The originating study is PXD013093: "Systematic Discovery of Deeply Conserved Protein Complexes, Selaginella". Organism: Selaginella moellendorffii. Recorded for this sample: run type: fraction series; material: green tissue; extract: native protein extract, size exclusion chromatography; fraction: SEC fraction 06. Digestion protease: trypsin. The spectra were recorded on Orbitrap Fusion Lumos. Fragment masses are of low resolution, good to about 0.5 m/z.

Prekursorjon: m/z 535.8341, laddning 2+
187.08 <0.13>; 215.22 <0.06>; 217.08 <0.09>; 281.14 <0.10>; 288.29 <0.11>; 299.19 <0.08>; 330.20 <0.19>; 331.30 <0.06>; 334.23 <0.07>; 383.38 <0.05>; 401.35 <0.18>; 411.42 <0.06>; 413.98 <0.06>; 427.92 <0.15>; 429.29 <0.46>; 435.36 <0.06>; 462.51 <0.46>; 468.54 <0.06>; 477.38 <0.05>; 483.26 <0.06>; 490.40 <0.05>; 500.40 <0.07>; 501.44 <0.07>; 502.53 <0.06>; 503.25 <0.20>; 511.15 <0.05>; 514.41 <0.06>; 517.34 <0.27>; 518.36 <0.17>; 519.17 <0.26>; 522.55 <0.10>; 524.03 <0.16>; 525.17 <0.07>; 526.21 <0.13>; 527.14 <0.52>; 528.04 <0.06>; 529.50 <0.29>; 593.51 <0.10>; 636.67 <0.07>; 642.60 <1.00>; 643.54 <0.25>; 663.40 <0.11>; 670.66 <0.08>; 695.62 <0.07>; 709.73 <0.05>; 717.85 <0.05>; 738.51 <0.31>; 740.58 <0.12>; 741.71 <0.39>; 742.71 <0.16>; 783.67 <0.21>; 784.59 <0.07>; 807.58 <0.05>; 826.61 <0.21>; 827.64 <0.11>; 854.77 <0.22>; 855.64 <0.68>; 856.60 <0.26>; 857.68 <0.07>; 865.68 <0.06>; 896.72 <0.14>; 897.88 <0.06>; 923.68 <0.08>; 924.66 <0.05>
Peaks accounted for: 288.29 (y(2)); 401.35 (y(3)); 529.50 (y(4)); 642.60 (y(5)); 741.71 (y(6)); 854.77 (y(7)); 427.92 (y(7)²⁺); 217.08 (b(2)); 330.20 (b(3)); 429.29 (b(4)); 670.66 (b(6)); 783.67 (b(7)); 896.72 (b(8)); 383.38 (y(3)-H2O); 411.42 (b(4)-H2O); 527.14 (precursor-H2O²⁺); 643.54 (y(5)+i); 742.71 (y(6)+i); 784.59 (b(7)+i); 897.88 (b(8)+i)
Best candidate: TDLVIQLLR
Est. probability: 99%
Modifications: none
Elemental formula: C48H87N13O14
Theoretical neutral mass: 1069.6495 Da
Precursor error: +3.8 ppm
Explained intensity: 46%
Order taken from the database: T1-D2